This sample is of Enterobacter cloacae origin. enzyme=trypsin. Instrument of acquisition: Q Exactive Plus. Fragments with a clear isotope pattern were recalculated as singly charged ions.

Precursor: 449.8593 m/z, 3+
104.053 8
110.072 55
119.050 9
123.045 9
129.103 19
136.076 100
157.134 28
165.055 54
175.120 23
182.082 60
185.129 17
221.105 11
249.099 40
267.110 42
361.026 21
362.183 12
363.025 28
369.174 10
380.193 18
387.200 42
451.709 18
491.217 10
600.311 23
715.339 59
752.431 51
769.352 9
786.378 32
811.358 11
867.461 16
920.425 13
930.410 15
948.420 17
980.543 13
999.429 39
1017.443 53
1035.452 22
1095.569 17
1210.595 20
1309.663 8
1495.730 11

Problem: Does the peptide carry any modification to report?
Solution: No reportable modification.

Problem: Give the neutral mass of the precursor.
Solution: It comes to 1346.556 Da, via (m/z − 1.00728) × 3.

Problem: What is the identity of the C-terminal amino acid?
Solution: The residue is tyrosine (Y).

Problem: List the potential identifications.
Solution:
1. EHIESNTHSMY (very high)

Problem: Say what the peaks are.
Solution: 104.053: immonium M, 110.072: immonium H, 136.076: immonium Y, 182.082: y1, 249.099: b2-H2O, 267.110: b2, 362.183: b3-H2O, 380.193: b3, 811.358: b7, 920.425: a8, 930.410: b8-H2O, 948.420: b8, 1017.443: b9-H2O, 1035.452: b9